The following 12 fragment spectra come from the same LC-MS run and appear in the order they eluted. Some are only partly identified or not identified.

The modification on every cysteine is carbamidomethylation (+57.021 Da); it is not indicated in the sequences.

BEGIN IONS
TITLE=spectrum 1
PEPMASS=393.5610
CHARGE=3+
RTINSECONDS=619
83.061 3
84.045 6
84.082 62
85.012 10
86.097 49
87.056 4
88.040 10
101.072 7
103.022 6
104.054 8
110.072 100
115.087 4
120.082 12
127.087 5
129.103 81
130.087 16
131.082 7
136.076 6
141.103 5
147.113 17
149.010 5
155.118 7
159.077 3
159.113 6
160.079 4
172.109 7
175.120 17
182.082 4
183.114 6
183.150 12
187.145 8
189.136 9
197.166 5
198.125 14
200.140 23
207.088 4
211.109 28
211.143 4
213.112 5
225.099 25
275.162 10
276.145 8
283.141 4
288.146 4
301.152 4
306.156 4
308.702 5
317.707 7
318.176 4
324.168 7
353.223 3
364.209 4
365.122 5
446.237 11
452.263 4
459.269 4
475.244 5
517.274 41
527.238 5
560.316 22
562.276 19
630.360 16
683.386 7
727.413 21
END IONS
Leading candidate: HSVKPLAQE(+14.02)R
Posterior probability: 0.55
Competing matches: HSVKPLAQER(+14.02), probability 0.30
The doubt is over which residue is modified.
Assigned peaks, assuming the first: 110.072 (imm(H)), 84.082 (imm(K-NH3)), 86.097 (imm(L/I)), 517.274 (y4), 225.099 (b2), 727.413 (y6), 175.120 (y1), 630.360 (y5), 446.237 (y3), 275.162 (b5++), 101.072 (imm(Q)), 324.168 (b3), 84.045 (imm(Q-NH3)), 207.088 (b2-H2O), 364.209 (y6++), 318.176 (y2), 301.152 (y2-NH3), 306.156 (b3-H2O), 452.263 (b4)

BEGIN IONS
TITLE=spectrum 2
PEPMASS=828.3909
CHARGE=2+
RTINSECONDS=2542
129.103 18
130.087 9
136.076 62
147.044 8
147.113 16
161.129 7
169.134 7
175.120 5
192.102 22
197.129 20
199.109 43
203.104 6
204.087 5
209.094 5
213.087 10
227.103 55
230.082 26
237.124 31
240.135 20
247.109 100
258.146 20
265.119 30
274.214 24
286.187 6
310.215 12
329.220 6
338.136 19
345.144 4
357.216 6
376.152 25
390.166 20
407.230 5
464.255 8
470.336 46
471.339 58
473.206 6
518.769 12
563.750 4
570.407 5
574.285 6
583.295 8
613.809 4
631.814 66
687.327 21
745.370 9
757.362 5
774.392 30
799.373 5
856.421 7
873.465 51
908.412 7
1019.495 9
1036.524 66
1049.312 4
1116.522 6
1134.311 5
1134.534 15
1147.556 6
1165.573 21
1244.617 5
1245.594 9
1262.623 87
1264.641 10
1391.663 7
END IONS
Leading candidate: YTEPEYVD(-18.01)GRGPYK
Posterior probability: 0.85
Competing matches: nothing close
Assigned peaks: 247.109 (b2-H2O), 1262.623 (y11), 631.814 (y11++), 1036.524 (y9), 136.076 (imm(Y)), 227.103 (int EP), 873.465 (y8), 199.109 (int EP-CO), 237.124 (a2), 774.392 (y7), 265.119 (b2), 376.152 (b3-H2O), 1165.573 (y10), 687.327 (y12-H2O++), 390.166 (int PEY), 129.103 (y1-H2O), 147.113 (y1), 518.769 (y9++), 130.087 (y1-NH3), 1019.495 (y9-NH3), 1245.594 (y11-NH3), 464.255 (y4), 583.295 (y10++), 1391.663 (y12), 574.285 (y10-H2O++), 473.206 (b4-H2O), 1147.556 (y10-H2O), 209.094 (int EP-H2O), 757.362 (y7-NH3), 1244.617 (y11-H2O), 407.230 (y3)

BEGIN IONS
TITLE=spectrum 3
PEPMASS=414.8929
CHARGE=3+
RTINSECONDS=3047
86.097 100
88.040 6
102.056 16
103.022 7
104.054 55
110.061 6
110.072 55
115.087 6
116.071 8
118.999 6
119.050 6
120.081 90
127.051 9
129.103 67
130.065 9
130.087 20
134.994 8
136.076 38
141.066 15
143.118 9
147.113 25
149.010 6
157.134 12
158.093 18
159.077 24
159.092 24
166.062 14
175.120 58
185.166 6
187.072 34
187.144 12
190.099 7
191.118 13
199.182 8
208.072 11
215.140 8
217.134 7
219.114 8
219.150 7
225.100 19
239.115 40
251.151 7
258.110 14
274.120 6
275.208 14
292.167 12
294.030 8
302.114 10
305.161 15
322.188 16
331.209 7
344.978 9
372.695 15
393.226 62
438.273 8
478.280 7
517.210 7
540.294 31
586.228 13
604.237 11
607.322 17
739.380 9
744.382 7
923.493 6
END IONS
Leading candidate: no peptide assigned

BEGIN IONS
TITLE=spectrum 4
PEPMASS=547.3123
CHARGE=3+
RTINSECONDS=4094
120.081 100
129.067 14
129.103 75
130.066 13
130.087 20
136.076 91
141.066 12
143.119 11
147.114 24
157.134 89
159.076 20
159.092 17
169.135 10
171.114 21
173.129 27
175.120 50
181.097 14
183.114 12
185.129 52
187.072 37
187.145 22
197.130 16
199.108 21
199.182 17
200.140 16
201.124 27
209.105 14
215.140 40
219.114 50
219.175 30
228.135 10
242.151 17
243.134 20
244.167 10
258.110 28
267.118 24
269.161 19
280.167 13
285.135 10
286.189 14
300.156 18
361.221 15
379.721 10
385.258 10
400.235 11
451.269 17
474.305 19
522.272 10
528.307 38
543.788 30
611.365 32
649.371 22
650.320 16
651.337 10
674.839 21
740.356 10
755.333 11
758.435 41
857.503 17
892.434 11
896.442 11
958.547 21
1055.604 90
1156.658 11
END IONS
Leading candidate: IAGELTPTVFHITAR(+14.02)
Posterior probability: 0.30
Competing matches: nothing close
Assigned peaks: 120.081 (imm(F)), 1055.604 (y9), 157.134 (a2), 185.129 (b2), 758.435 (y6), 528.307 (y9++), 611.365 (y5), 258.110 (int AGE), 958.547 (y8), 474.305 (y4), 300.156 (int GEL), 242.151 (b3), 857.503 (y7), 361.221 (y3), 1156.658 (y10), 379.721 (y6++)

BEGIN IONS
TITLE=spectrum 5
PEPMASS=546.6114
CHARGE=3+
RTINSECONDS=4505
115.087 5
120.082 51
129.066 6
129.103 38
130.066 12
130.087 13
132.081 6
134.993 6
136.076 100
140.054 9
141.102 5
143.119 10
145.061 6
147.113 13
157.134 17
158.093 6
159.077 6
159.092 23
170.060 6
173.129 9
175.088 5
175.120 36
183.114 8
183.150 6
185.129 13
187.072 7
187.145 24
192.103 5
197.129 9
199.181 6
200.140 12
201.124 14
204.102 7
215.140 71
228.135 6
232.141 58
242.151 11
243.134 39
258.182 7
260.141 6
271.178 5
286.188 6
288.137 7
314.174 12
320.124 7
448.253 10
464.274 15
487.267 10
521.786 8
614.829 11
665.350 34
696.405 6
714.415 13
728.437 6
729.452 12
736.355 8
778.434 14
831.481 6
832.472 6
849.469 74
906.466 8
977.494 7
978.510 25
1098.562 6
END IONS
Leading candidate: GSYTWDTLRLPDGR picked at isotope +1
Posterior probability: 0.99
Competing matches: nothing close
Assigned peaks: 136.076 (imm(Y)), 232.141 (y2), 175.120 (y1), 665.350 (y11++), 159.092 (imm(W)), 464.274 (y8++), 614.829 (y10++), 521.786 (y9++), 145.061 (b2), 158.093 (y1-NH3)

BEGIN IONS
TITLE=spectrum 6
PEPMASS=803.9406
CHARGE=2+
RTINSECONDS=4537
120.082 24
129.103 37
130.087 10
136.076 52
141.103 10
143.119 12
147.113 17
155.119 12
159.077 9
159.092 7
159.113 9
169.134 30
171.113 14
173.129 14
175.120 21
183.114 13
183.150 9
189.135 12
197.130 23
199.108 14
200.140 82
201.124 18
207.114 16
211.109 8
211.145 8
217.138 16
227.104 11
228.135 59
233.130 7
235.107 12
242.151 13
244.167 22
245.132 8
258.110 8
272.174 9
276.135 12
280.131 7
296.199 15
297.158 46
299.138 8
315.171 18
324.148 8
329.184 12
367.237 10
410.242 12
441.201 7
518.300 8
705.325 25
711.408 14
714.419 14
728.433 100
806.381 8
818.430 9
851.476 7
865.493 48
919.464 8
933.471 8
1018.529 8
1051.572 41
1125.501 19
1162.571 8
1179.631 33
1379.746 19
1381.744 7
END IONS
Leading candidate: NISIQWHPLSLE(+14.02)R
Posterior probability: 0.80
Competing matches: NISIQWHPLSLER(+14.02), probability 0.10
The doubt is over which residue is modified.
Assigned peaks, assuming the first: 728.433 (y6), 200.140 (a2), 228.135 (b2), 865.493 (y7), 297.158 (b3-H2O), 1051.572 (y8), 1179.631 (y9), 175.120 (y1), 1379.746 (y11), 201.124 (int IS), 315.171 (b3), 173.129 (int IS-CO), 711.408 (y6-NH3), 242.151 (int IQ), 183.114 (int IS-H2O), 410.242 (b4-H2O), 329.184 (int SIQ), 183.150 (int PL-CO), 518.300 (y4), 211.145 (int PL), 324.148 (int WH), 211.109 (b2-NH3), 159.092 (imm(W))

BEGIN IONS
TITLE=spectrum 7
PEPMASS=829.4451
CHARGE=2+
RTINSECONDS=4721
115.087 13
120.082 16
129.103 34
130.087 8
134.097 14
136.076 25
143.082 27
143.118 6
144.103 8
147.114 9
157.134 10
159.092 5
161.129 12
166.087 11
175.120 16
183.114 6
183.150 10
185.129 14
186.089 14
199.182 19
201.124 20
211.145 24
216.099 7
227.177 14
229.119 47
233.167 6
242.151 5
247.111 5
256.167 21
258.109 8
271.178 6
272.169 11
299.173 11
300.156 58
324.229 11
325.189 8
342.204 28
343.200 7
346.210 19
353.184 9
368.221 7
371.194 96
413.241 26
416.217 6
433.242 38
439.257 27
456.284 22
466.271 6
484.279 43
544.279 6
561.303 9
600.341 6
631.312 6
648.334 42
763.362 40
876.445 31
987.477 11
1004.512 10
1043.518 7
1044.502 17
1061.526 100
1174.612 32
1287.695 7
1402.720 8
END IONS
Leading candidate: unknown

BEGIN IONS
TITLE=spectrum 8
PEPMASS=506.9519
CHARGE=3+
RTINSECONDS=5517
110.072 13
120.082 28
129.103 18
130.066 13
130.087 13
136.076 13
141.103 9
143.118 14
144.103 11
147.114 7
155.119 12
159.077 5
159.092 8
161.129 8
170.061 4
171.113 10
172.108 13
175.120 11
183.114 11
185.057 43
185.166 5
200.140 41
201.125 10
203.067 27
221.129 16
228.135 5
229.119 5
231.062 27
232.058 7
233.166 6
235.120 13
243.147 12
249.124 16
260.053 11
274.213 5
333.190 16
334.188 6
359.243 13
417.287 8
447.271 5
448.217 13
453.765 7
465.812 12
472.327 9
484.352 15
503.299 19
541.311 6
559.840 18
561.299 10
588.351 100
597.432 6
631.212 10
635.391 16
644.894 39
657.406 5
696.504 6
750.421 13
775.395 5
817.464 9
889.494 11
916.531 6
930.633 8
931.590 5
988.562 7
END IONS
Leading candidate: DDLGLVRDYLVAR(+14.02)
Posterior probability: 0.80
Competing matches: nothing close
Assigned peaks: 588.351 (y10++), 644.894 (y11++), 231.062 (b2), 203.067 (a2), 503.299 (y8++), 559.840 (y9++), 635.391 (y5), 750.421 (y6), 172.108 (y1-NH3), 359.243 (y3), 136.076 (imm(Y)), 243.147 (y2-NH3), 889.494 (y7-NH3), 472.327 (y4), 988.562 (y8-NH3), 453.765 (y7++)

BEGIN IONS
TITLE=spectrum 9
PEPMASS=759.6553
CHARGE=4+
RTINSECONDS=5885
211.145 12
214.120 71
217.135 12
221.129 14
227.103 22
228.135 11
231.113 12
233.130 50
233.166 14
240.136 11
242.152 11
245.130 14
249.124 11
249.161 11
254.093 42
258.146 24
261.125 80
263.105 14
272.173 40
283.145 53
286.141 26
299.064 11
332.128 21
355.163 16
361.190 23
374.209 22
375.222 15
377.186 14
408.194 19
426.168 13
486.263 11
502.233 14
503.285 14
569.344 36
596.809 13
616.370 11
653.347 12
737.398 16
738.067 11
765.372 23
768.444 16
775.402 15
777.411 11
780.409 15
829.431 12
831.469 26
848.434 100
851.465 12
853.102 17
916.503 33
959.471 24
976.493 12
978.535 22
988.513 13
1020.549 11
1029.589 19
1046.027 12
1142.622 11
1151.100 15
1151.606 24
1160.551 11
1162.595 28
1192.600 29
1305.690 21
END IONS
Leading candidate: NVFPYLPLPHPNHATGGMLFSQIQVEK picked at isotope +1
Posterior probability: 0.90
Competing matches: nothing close
Assigned peaks: 214.120 (b2), 831.469 (y7), 1151.606 (y21++ iso1), 258.146 (y2-H2O), 361.190 (b3), 978.535 (y8), 375.222 (y3), 1151.100 (y21++), 503.285 (y4), 1046.027 (y19++), 616.370 (y5), 486.263 (y4-NH3)

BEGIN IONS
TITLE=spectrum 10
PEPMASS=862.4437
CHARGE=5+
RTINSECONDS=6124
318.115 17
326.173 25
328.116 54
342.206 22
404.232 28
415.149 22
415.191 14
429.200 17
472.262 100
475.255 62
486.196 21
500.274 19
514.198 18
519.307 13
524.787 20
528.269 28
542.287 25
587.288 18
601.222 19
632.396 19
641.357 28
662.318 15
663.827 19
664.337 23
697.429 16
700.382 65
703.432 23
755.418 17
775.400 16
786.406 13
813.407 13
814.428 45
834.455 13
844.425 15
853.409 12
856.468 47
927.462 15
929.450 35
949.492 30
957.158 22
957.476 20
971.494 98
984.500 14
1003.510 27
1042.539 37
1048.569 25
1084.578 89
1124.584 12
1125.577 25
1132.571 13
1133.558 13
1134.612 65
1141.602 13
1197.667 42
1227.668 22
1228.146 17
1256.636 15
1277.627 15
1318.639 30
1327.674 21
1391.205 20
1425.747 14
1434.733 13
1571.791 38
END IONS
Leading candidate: GHKPVIAMDVYDISPDDWPETLKKPFADVLDNPAQWAK picked at isotope +1
Posterior probability: 0.99
Competing matches: nothing close
Assigned peaks: 700.382 (y6), 1134.612 (y20++), 475.255 (b9++), 328.116 (int PDD), 814.428 (y7), 1571.791 (y14), 1042.539 (y9), 929.450 (y8), 949.492 (b9), 404.232 (y3), 1048.569 (b10), 703.432 (b7), 664.337 (y12++), 1227.668 (y21++), 415.149 (int SPDD), 1327.674 (y12), 524.787 (b10++), 1391.205 (y24++), 632.396 (b6), 663.827 (b12++), 514.198 (int PDDW), 318.115 (int AMD), 697.429 (int PETLKK), 1256.636 (y11), 927.462 (b17++), 834.455 (b8), 1141.602 (y10), 786.406 (y14++), 519.307 (b5), 1434.733 (y25++), 1124.584 (y10-NH3)

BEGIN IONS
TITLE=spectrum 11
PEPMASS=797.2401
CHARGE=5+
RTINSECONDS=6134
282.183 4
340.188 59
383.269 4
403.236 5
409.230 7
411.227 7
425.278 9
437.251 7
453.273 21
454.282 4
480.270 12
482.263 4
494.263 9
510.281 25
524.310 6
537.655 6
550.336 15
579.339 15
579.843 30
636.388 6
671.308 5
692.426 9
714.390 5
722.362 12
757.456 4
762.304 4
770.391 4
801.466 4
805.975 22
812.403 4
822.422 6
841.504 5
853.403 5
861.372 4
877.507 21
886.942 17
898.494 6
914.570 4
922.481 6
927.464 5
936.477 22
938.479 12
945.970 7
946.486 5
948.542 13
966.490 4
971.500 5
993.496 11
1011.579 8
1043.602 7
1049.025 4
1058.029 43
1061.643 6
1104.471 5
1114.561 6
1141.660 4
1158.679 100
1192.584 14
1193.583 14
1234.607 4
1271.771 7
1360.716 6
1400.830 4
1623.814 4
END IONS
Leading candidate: VKLLEEGELPDHPADEVWGLAAPLEIPLAGQIVAHPR picked at isotope +2
Posterior probability: 0.99
Competing matches: nothing close
Assigned peaks: 1158.679 (y11), 340.188 (int ELP), 1058.029 (b19++), 579.843 (y11++), 510.281 (b14+++), 805.975 (y15++), 936.477 (b17++), 877.507 (y8), 453.273 (int PLEI), 886.942 (b16++), 579.339 (y5), 948.542 (y9), 480.270 (y4), 692.426 (y6), 1011.579 (b9), 1271.771 (y12), 409.230 (y3), 411.227 (int APLE), 537.655 (y15+++), 822.422 (b15++), 636.388 (y12++), 898.494 (b8), 1114.561 (b20++), 1360.716 (b12), 841.504 (y16++), 927.464 (b17-H2O++), 282.183 (int APL), 1141.660 (y11-NH3), 757.456 (y14++), 1049.025 (b19-H2O++)

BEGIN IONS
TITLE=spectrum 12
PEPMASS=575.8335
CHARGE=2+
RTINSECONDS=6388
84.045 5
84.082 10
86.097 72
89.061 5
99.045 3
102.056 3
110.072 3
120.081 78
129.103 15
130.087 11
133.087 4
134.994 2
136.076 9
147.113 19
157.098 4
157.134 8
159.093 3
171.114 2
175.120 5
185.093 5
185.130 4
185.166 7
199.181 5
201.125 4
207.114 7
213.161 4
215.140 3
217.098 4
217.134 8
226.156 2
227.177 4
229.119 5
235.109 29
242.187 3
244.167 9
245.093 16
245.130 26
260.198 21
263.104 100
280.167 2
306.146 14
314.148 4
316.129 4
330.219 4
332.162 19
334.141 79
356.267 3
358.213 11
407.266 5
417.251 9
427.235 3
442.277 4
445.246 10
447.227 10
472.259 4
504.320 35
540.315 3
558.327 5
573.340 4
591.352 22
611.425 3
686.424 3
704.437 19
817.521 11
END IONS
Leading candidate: (+27.99)-SFALLSPFIK
Posterior probability: 0.85
Competing matches: nothing close
Assigned peaks: 263.104 (b2), 334.141 (b3), 120.081 (imm(F)), 86.097 (imm(L/I)), 504.320 (y4), 235.109 (a2), 245.130 (int PF), 591.352 (y5), 260.198 (y2), 147.113 (y1), 704.437 (y6), 332.162 (int SPF), 245.093 (b2-H2O), 129.103 (y1-H2O), 306.146 (a3), 358.213 (int PFI), 817.521 (y7), 130.087 (y1-NH3), 445.246 (int LSPF), 447.227 (b4), 84.082 (imm(K-NH3)), 157.134 (int AL-CO), 217.134 (int PF-CO), 199.181 (int LL-CO), 407.266 (y3), 185.093 (int SP), 314.148 (int SPF-H2O), 201.125 (int LS), 185.130 (int AL), 316.129 (b3-H2O), 227.177 (int LL), 573.340 (y5-H2O), 157.098 (int SP-CO), 686.424 (y6-H2O), 242.187 (y2-H2O)

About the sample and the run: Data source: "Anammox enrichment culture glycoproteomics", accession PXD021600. Species listed for the study: Candidatus Kuenenia stuttgartensis and Candidatus Brocadia sapporoensis. The study characterises the surface-layer protein glycosylation of anammox bacteria, mainly Ca. Kuenenia stuttgartiensis, using a new untargeted glycoproteomics approach that bins glycan masses from high-resolution shotgun proteomics data. Enrichment culture biomass and a gel-isolated putative surface-layer protein of Ca. Brocadia sapporoensis were analysed. Sample conditions: material: enrichment culture biomass. Cleavage enzyme: trypsin. MS/MS on Q Exactive, fragmentation by HCD.